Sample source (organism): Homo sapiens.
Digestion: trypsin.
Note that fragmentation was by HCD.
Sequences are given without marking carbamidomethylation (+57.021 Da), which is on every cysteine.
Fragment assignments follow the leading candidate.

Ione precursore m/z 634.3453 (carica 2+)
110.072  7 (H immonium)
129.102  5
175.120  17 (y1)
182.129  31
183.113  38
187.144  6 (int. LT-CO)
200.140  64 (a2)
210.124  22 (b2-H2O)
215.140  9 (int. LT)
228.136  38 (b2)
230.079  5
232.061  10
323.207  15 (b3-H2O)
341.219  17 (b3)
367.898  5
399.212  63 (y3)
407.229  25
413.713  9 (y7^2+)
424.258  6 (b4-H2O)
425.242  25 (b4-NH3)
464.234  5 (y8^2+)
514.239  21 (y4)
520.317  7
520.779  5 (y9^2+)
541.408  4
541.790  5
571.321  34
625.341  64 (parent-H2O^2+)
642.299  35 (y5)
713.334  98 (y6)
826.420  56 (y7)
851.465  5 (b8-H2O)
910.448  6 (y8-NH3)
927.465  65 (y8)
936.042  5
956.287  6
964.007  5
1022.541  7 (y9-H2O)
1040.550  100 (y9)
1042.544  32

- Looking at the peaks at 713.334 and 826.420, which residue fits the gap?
  Taking the difference yields 113.086, in agreement with leucine or isoleucine (L/I), residue mass 113.084.

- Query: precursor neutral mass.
  1266.676 Da, found by subtracting 1.00728 from the m/z and multiplying the difference by 2.

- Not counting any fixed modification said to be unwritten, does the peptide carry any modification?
  Yes, the peptide bears deamidation on N8.

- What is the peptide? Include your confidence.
  QVLTLAQN[Deamidated]HSR
P(correct): 99%
Alternative assignments: none

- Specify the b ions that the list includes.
  b2 and b3.